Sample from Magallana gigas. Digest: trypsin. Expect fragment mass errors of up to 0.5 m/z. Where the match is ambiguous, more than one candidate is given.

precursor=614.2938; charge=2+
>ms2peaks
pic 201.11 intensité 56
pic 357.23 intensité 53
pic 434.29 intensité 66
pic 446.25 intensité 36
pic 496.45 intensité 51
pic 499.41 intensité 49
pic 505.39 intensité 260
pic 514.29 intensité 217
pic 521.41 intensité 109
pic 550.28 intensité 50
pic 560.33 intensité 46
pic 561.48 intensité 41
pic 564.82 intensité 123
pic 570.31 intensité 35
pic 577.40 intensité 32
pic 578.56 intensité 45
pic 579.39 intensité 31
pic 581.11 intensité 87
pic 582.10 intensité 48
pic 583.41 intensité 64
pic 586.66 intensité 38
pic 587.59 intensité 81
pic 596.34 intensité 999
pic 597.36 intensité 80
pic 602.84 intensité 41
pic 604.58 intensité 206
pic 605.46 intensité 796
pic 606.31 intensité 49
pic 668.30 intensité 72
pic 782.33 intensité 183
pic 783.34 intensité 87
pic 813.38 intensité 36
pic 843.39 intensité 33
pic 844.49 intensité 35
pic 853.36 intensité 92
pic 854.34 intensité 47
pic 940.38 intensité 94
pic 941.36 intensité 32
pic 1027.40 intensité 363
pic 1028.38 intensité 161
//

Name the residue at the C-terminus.
Lysine, K.

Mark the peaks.
605.46 = parent-H2O^2+ | 1027.40 = y(10) | 505.39 = y(10)-H2O^2+ | 514.29 = y(10)^2+ | 782.33 = y(7) | 1028.38 = y(10) M+1 | 564.82 = y(11)^2+ | 940.38 = y(9) | 853.36 = y(8) | 783.34 = y(7) M+1 | 581.11 = y(5) | 668.30 = y(6) | 434.29 = y(4) | 201.11 = b(2) | 357.23 = b(4)-H2O | 854.34 = y(8) M+1 | 560.33 = b(6) | 446.25 = b(5) | 941.36 = y(9) M+1

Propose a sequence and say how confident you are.
VTSSANSFGTEK
Conf.: 0.99
Lower-ranked matches: n/a

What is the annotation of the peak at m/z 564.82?
m/z 564.82 is identified as y(11)^2+, representing the last 11 residues (TSSANSFGTEK), charge 2+.